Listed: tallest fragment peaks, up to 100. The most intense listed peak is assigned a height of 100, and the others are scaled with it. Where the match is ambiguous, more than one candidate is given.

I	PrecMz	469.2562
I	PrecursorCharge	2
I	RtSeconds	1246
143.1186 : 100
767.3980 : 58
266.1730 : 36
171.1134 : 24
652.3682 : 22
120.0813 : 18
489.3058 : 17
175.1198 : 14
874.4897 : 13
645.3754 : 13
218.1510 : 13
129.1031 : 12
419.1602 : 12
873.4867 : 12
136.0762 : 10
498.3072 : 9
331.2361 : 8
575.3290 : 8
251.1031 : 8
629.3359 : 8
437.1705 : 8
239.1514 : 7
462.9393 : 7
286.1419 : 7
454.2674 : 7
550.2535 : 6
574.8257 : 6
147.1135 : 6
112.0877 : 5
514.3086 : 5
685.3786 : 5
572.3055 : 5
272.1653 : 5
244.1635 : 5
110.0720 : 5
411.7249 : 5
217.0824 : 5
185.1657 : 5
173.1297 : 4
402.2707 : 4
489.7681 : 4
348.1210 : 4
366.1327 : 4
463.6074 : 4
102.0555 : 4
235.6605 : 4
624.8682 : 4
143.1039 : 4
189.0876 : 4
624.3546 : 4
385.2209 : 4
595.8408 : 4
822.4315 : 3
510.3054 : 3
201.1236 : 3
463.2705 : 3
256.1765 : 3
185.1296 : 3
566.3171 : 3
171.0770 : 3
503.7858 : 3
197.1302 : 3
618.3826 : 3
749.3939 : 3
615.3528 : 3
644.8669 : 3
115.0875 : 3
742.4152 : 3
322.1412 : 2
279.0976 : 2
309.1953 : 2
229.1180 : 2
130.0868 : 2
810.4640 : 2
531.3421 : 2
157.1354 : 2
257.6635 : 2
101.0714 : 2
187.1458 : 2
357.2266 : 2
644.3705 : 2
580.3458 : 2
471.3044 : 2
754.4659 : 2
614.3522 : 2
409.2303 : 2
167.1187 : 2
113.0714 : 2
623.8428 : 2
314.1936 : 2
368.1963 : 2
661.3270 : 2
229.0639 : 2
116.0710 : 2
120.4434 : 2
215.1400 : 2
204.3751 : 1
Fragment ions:
m/z 147.1135: y1+
m/z 218.1510: y2+
m/z 331.2361: y3+
m/z 402.2707: y4+
m/z 489.3058: y5+
m/z 652.3682: y6+
m/z 767.3980: y7+
m/z 171.1134: b2+
m/z 286.1419: b3+
m/z 129.1031: y1-H2O+
m/z 130.0868: y1-NH3+
m/z 201.1236: y2-NH3+
m/z 749.3939: y7-H2O+
m/z 143.1186: a2+
m/z 157.1354: int. AL-CO
m/z 185.1296: int. AL
m/z 229.1180: int. LD
m/z 251.1031: int. YS
m/z 279.0976: int. DY
m/z 322.1412: int. YSA
m/z 348.1210: int. DYS-H2O
m/z 366.1327: int. DYS
m/z 437.1705: int. DYSA
m/z 136.0762: imm(Y)
Proposed peptide: GLDYSALAK (very high, 99%)
Modified residues: none | Molecular formula: C42H68N10O14 | Share of listed intensity explained: 48% | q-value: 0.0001 | Measured neutral mass: 936.498 Da
Another precursor seems to contribute: VRELFLDTVRR, 3+, precursor 468.61. Ions: y1+ 175.1198, b2+ 256.1765, b3+ 385.2209, b4+ 498.3072, y4+ 531.3421, b5+ 645.3754, b7+ 873.4867

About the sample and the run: In terms of species, the sample is from Acididesulfobacillus acetoxydans. Recorded for this sample: strain: DSM 29876; material: cells; medium: anoxic basal medium with glycerol and yeast extract; time: mid-exponential phase; treatment: sulfate as electron acceptor (20 mM sulfate). Digestion protease: trypsin. Fragmentation by HCD; spectra measured on Orbitrap Exploris 480.